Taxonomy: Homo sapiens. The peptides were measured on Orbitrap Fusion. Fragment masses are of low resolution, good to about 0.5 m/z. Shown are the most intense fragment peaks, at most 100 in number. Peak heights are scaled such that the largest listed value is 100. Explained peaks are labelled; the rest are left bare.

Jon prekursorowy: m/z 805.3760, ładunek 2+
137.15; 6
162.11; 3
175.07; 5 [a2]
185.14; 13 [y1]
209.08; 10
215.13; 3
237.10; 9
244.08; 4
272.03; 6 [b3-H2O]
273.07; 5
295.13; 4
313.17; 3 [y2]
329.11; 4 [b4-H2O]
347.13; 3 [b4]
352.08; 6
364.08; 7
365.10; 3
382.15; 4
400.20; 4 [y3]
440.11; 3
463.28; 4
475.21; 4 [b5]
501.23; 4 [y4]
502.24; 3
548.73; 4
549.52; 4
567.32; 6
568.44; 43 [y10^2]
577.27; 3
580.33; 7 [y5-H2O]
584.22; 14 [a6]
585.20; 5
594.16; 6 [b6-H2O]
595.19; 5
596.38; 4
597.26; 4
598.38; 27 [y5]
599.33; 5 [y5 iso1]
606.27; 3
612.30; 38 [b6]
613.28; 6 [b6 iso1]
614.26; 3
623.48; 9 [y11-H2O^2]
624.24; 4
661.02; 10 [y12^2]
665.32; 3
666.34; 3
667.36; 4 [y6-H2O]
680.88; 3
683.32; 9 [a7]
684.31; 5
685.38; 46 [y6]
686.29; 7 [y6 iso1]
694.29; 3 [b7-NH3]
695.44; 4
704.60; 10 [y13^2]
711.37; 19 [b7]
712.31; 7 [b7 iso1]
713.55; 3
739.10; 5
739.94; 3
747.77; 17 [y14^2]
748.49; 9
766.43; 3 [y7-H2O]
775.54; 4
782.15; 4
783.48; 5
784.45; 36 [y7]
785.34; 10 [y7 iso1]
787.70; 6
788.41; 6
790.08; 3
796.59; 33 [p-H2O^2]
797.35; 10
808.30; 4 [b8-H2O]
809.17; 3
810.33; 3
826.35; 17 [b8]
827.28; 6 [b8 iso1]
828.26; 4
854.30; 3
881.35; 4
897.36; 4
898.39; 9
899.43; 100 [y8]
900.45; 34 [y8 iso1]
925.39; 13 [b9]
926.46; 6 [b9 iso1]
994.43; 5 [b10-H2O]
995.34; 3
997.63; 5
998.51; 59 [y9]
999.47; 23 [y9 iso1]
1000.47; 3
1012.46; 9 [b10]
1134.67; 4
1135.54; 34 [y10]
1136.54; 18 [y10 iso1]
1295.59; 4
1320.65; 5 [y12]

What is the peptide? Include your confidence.
1) DSSGQHVDVSPTSQR[Label:13C(6)15N(4)] [secure]

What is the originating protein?
Aconitate hydratase, mitochondrial (ACO2, Q99798), residues 550 to 564.

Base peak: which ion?
The ion observed at m/z 899.43 is y8. It represents the last 8 residues (DVSPTSQR), charge 1+.

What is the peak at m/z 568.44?
The signal at m/z 568.44 is annotated y10^2: the last 10 residues (HVDVSPTSQR), charge 2+.

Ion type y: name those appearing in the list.
y1, y2, y3, y4, y5, y6, y7, y8, y9, y10, y12, y13 and y14.